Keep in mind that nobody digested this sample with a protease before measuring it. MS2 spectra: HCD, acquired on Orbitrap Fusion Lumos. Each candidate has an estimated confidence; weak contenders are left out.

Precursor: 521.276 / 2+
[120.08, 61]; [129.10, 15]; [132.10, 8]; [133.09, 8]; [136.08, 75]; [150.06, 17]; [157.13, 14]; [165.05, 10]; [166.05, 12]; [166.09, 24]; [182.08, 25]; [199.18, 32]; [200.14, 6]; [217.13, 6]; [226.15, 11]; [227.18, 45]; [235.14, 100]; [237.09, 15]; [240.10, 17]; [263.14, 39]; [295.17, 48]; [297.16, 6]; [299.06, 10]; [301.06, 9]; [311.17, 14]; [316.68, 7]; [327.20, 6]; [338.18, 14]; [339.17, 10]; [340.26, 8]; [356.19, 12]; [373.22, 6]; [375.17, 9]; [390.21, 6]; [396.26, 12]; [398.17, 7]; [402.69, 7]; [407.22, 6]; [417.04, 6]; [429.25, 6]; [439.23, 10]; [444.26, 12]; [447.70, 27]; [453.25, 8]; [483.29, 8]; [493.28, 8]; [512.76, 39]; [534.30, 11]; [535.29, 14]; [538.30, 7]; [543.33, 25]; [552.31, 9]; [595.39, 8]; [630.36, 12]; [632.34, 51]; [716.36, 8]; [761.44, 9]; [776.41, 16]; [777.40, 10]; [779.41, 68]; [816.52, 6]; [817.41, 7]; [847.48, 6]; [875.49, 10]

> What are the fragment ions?
120.08 imm. F
136.08 imm. Y
150.06 y1
200.14 int KA
226.15 int PK
235.14 a2
237.09 y2
263.14 b2
316.68 y6(2+)
373.22 int FPK
390.21 y7(2+)
396.26 int PKAV
444.26 int FPKA
483.29 int PKAVS
512.76 p-17(2+)
535.29 y5
632.34 y6
779.41 y7

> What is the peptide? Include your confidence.
YVFPKAVSM
Confidence in the match: 99%
Not ruled out: none found